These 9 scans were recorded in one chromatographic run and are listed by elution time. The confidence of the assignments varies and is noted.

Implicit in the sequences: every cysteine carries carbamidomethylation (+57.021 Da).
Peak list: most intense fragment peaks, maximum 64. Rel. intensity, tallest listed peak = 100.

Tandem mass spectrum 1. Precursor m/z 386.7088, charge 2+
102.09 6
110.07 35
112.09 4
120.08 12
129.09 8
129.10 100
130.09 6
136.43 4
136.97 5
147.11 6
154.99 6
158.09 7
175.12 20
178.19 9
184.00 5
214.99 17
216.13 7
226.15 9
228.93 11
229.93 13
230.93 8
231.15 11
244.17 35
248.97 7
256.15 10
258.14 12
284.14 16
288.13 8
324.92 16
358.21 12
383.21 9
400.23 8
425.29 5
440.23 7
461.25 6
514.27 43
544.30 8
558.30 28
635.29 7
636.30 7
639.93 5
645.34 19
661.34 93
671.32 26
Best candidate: not identified
Precursor neutral mass: 771.403 Da

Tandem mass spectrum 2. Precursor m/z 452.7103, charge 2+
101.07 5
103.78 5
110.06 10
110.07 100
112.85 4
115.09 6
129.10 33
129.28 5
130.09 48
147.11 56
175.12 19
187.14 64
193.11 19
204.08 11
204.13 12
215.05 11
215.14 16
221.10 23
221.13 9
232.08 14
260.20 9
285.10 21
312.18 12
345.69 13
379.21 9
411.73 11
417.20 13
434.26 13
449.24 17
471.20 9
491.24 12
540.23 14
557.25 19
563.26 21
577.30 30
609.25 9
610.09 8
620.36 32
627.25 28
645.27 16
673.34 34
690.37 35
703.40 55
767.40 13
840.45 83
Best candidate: no reliable match
Precursor neutral mass: 903.406 Da

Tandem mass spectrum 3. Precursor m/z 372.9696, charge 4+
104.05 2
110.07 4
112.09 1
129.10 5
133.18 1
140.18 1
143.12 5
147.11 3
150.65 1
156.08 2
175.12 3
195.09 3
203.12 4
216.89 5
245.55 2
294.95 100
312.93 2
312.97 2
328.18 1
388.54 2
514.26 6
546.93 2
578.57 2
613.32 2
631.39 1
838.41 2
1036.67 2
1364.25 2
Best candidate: no peptide assigned
Precursor neutral mass: 1487.849 Da

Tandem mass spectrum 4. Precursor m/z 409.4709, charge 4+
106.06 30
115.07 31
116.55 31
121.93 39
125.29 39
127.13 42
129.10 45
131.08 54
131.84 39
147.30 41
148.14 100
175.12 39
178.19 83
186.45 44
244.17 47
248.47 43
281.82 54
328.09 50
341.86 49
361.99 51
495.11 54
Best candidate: no confident match
Precursor neutral mass: 1633.854 Da

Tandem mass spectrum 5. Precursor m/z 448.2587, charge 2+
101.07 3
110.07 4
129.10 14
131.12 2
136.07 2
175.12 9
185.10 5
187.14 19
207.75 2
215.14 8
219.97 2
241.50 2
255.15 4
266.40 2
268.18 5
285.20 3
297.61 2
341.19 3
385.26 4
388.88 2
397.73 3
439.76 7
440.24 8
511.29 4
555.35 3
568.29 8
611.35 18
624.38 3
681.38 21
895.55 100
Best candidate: TLIQHQR (prob. 0.55); else TLLQHQR (prob. 0.10); else TIIQHQR (prob. 0.10)
Precursor neutral mass: 894.503 Da
What each peak is (first sequence):
Imm-Q	101.07
Imm-H	110.07
y1	175.12
a2	187.14
b2	215.14
y5^2	341.19
y3	440.24
y4	568.29
y5	681.38

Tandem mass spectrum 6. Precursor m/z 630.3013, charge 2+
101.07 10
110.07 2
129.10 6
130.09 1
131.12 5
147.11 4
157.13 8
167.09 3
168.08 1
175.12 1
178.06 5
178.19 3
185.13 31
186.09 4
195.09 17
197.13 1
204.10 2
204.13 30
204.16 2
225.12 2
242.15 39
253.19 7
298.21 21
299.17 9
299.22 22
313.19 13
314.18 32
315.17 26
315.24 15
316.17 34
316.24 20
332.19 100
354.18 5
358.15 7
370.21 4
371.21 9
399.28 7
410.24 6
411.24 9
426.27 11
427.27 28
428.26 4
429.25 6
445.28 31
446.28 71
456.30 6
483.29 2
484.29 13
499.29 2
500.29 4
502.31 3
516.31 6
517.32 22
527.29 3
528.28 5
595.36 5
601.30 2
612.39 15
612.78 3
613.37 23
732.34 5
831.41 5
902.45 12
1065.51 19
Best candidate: unassigned
Precursor neutral mass: 1258.588 Da

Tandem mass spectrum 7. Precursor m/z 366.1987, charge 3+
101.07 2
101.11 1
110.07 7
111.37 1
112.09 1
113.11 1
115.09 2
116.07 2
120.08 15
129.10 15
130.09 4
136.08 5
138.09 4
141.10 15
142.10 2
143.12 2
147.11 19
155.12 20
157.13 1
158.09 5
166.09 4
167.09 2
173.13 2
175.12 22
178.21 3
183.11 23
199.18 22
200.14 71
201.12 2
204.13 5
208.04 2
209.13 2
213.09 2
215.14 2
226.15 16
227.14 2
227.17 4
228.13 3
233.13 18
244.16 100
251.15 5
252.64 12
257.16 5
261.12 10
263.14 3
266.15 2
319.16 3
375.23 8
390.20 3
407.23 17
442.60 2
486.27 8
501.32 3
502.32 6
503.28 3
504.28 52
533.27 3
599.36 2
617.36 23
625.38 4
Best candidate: no reliable match
Precursor neutral mass: 1095.574 Da

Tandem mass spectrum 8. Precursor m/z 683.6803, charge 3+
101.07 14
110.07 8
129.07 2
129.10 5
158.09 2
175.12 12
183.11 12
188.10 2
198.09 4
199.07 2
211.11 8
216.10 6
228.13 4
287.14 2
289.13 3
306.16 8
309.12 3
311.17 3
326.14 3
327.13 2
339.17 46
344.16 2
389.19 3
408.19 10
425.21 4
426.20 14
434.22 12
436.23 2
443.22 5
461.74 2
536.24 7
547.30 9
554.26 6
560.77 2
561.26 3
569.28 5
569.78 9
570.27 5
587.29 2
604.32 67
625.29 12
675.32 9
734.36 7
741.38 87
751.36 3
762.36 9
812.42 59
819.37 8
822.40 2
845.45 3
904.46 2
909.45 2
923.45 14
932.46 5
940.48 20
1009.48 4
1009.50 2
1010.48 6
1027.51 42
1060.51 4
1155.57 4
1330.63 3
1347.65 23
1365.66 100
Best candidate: not identified
Precursor neutral mass: 2048.019 Da

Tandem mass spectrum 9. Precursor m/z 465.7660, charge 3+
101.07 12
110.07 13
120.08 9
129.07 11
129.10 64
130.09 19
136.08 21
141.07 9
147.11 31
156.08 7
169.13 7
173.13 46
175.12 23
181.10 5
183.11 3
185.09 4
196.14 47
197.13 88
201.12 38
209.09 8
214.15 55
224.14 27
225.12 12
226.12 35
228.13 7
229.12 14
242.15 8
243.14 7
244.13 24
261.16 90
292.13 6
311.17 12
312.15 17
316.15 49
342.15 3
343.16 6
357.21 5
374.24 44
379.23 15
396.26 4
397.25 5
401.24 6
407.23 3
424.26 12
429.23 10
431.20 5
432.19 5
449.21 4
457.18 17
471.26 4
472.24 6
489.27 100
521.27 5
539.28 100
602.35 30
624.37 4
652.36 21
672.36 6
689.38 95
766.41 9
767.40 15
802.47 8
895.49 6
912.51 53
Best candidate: none found
Precursor neutral mass: 1394.276 Da

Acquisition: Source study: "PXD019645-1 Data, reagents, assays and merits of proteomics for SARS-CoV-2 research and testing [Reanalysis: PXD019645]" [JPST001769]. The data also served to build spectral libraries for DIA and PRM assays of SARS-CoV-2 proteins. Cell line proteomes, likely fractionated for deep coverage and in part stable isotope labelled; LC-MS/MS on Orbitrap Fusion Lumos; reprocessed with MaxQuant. Digest: trypsin. The spectra were recorded on Orbitrap Fusion Lumos.